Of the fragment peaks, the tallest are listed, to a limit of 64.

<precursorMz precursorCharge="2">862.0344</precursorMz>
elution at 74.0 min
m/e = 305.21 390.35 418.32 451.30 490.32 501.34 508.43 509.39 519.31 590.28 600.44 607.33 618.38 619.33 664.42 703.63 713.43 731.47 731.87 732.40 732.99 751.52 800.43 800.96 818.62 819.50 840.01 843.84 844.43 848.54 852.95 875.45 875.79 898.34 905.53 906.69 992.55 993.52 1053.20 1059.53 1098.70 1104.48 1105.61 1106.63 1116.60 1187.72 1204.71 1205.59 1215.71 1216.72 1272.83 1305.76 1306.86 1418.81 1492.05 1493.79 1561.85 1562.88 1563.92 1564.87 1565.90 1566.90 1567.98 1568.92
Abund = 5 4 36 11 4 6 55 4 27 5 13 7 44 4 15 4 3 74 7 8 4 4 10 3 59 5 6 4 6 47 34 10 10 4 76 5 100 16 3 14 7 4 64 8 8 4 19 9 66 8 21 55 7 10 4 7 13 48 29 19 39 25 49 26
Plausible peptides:
1. (tmtpro)-LTVLSGPSGVGK(tmtpro) | near certain, 99%
Modified residues: a TMTpro tag on the N-terminus and a TMTpro tag on K12 | Theoretical neutral mass: 1722.0537 Da | Error: +0.3 ppm | Explained intensity: 74% | Bonds covered: 11 of 11 | Source protein: Guanylate kinase (gmk, A0A291Q3D7) | Organism: Streptomyces formicae | Observed mass: 1722.054 Da
Peaks accounted for:
mz,ion
390.35,a1
418.32,b1
451.30,y1
490.32,y2-H2O
501.34,b2-H2O
508.43,y2
509.39,y2 iso1
519.31,b2
600.44,b3-H2O
607.33,y3
618.38,b3
619.33,b3 iso1
664.42,y4
703.63,a4
713.43,b4-H2O
731.47,b4
751.52,y5
800.43,b5-H2O
818.62,b5
819.50,b5 iso1
848.54,y6
852.95,precursor-H2O++
875.45,b6
905.53,y7
906.69,y7 iso1
992.55,y8
993.52,y8 iso1
1059.53,b8
1098.70,b9-H2O
1105.61,y9
1106.63,y9 iso1
1116.60,b9
1204.71,y10
1205.59,y10 iso1
1215.71,b10
1216.72,b10 iso1
1272.83,b11
1305.76,y11
1306.86,y11 iso1

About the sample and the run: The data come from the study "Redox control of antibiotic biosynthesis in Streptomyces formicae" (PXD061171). Species sampled: Streptomyces formicae. Conditions of this sample: material: whole-cell biomass; medium: SFM agar; time: 5 days growth. Peptides were generated by digestion with trypsin. The spectra come from Orbitrap Eclipse, and fragmentation was by CID. Fragment masses are of low resolution, good to about 0.5 m/z.